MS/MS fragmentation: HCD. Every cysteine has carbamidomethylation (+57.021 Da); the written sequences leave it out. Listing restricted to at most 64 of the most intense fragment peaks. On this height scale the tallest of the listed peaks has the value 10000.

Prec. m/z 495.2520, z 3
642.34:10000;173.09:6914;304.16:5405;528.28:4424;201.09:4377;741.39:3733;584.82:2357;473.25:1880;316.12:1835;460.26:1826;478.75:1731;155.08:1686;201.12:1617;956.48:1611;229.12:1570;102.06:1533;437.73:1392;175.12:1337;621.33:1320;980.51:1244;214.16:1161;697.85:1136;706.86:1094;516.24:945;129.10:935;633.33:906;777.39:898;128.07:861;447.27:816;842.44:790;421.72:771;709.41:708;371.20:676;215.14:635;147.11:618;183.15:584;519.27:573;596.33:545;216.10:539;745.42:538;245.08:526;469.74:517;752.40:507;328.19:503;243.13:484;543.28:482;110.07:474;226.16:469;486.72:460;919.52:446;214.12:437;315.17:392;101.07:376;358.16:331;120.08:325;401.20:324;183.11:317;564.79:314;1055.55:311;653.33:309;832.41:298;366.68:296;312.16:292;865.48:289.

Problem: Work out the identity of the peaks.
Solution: 102.06 -> E immonium; 173.09 -> a2; 175.12 -> y1; 201.09 -> b2; 201.12 -> DI-CO internal; 214.12 -> VN internal; 216.10 -> NT internal; 226.16 -> PK internal; 229.12 -> DI internal; 245.08 -> ED internal; 304.16 -> y2; 315.17 -> VNT internal; 316.12 -> b3; 328.19 -> DIV internal; 358.16 -> EDI internal; 371.20 -> y6++; 421.72 -> y7++; 469.74 -> y8-H2O++; 478.75 -> y8++; 516.24 -> y4; 519.27 -> y9-H2O++; 528.28 -> y9++; 584.82 -> y10++; 633.33 -> y11-H2O++; 642.34 -> y11++; 697.85 -> y12-H2O++; 706.86 -> y12++; 741.39 -> y6; 842.44 -> y7; 956.48 -> y8; 1055.55 -> y9

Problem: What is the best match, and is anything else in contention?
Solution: AEDIVNTPKPDER
Probability: 99%